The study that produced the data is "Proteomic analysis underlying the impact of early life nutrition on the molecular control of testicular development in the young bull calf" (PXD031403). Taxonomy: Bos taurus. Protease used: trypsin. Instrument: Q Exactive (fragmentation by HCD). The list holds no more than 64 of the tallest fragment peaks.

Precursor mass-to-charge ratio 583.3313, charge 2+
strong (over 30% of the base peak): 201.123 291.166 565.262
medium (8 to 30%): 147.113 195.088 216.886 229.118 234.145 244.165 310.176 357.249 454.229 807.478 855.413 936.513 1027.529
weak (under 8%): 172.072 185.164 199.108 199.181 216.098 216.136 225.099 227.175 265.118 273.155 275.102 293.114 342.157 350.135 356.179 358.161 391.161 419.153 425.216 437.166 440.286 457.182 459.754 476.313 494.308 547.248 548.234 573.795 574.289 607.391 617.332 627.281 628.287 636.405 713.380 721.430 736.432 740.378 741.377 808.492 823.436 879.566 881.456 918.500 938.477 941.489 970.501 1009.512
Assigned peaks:
  147.113 y(1)
  172.072 b(2)
  244.165 y(2)
  440.286 y(8)++
  823.436 b(8)
  879.566 y(8)
Assignment: GNDPNIVIVPK
Match probability: 0.90
Other candidates: none found
Mods: none
Elemental formula: C52H88N14O16
From protein: Proline rich coiled-coil 2B (PRRC2B, A0AAA9RT60)
Position in protein: 72-82
Organism: Bos taurus
Precursor neutral mass: 1164.648 Da